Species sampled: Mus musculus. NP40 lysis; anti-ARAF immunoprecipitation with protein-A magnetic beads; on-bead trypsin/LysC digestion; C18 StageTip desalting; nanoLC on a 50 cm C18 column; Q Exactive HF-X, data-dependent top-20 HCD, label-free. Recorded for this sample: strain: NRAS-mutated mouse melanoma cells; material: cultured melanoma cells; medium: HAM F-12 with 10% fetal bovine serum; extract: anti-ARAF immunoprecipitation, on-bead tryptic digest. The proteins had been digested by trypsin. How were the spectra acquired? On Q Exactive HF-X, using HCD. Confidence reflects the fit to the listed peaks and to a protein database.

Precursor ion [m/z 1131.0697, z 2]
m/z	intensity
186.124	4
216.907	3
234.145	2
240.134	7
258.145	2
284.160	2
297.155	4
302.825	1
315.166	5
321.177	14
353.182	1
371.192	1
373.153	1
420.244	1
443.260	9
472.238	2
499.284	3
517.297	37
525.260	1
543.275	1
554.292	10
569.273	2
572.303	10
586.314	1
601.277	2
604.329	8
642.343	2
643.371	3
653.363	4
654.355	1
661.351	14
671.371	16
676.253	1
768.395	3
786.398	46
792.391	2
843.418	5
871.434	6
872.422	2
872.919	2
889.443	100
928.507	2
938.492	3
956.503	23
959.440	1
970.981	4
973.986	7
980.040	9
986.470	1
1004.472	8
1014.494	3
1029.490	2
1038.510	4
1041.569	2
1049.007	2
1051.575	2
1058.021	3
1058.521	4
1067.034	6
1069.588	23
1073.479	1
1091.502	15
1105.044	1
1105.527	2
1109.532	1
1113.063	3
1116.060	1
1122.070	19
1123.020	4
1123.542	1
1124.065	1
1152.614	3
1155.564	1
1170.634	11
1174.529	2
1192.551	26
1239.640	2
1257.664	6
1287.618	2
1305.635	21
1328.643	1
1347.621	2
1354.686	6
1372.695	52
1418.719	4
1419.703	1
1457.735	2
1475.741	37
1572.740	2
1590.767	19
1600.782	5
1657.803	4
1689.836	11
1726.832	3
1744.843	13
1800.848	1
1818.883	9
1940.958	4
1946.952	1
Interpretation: GKEKEVDGLLTSDPMGSPVSSK, probability 0.99
Formula: C95H161N25O36S; Theoretical neutral mass: 2260.1257 Da; Explained intensity: 91%; Backbone bonds with an ion: 20 of 21; Protein match: Ataxin-2-like protein (Atxn2l, Q7TQH0); Location: 581-602; Taxon: Mus musculus; Order not fixed by the main ion series: G1-K2
Fragment annotation: 186.124 = b2+, 234.145 = y2+, 240.134 = internal-KE-H2O, 258.145 = internal-KE, 284.160 = internal-SPV, 297.155 = b3-H2O+, 315.166 = b3+, 321.177 = y3+, 371.192 = internal-SPVS, 373.153 = internal-PMGS, 420.244 = y4+, 443.260 = b4+, 472.238 = internal-KEVD, 499.284 = y5-H2O+, 517.297 = y5+, 554.292 = b5-H2O+, 569.273 = internal-PMGSPV, 572.303 = b5+, 586.314 = y6-H2O+, 604.329 = y6+, 653.363 = b6-H2O+, 661.351 = y7+, 671.371 = b6+, 768.395 = b7-H2O+, 786.398 = b7+, 792.391 = y8+, 843.418 = b8+, 871.434 = y9-H2O+, 872.422 = y9-NH3+, 872.919 = b17++, 889.443 = y9+, 928.507 = a9+, 938.492 = b9-H2O+, 956.503 = b9+, 970.981 = b19++, 973.986 = y19++, 1004.472 = y10+, 1014.494 = b20++, 1038.510 = y20++, 1049.007 = b21-H2O++, 1051.575 = b10-H2O+, 1058.021 = b21++, 1058.521 = b21++ 13C, 1069.588 = b10+, 1091.502 = y11+, 1122.070 = precursor-H2O++, 1152.614 = b11-H2O+, 1170.634 = b11+, 1174.529 = y12-H2O+, 1192.551 = y12+, 1257.664 = b12+, 1287.618 = y13-H2O+, 1305.635 = y13+, 1354.686 = b13-H2O+, 1372.695 = b13+, 1418.719 = y14+, 1457.735 = y15-H2O+, 1475.741 = y15+, 1590.767 = y16+, 1600.782 = b15+, 1657.803 = b16+, 1689.836 = y17+, 1726.832 = b17-H2O+, 1744.843 = b17+, 1818.883 = y18+, 1940.958 = b19+